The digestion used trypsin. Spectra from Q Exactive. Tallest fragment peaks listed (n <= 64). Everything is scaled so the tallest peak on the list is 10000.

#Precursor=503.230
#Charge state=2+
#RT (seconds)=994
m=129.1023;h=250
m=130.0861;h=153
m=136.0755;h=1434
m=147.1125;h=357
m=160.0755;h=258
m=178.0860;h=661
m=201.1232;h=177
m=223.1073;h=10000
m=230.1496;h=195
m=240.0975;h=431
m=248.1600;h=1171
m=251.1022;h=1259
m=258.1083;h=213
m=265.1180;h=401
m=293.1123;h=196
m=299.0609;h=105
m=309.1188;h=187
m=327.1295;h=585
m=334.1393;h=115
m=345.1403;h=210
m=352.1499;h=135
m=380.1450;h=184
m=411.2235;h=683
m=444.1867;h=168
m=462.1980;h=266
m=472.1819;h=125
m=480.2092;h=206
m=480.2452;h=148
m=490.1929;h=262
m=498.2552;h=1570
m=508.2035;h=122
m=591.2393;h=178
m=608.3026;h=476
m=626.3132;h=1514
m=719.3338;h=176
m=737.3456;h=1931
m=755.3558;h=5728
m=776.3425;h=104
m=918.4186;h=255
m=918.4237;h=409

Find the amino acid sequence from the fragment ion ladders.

Precursor: m/z 503.230; charge: 2+; neutral mass: 1004.445 Da.

In the y series, reading runs from the C-terminus and begins at water plus a proton (19.018):
y1 147.1125: +128.0947 = K
y2 248.1600: +101.0475 = T
y3 411.2235: +163.0635 = Y
y4 498.2552: +87.0317 = S
y5 626.3132: +128.0580 = Q
y6 755.3558: +129.0426 = E
y7 918.4186: +163.0628 = Y
Delta (MH+ - last y): 87.03 = S

From a start of one proton (1.007), the b ions read from the N-terminal end:
b2 251.1022: +250.0949 = maybe C + F, or S + Y; order not shown
b3 380.1450: +129.0428 = E
b4 508.2035: +128.0585 = Q

The spectrum matches SYEQSYTK, whose calculated mass is 1004.445 Da.

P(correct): 0.99
Annotation: y1 = 147.1125; y2 = 248.1600; y3 = 411.2235; y4 = 498.2552; y5 = 626.3132; y6 = 755.3558; y7 = 918.4186; b2 = 251.1022; b3 = 380.1450; b4 = 508.2035; y1-H2O = 129.1023; y1-NH3 = 130.0861; y2-H2O = 230.1496; y4-H2O = 480.2452; y5-H2O = 608.3026; y6-H2O = 737.3456; b4-H2O = 490.1929; a2 = 223.1073; a3 = 352.1499; a4 = 480.2092; internal EQ-H2O = 240.0975; internal EQ = 258.1083; internal YT = 265.1180; internal YE = 293.1123; internal EQS-H2O = 327.1295; internal EQS = 345.1403; Y immonium = 136.0755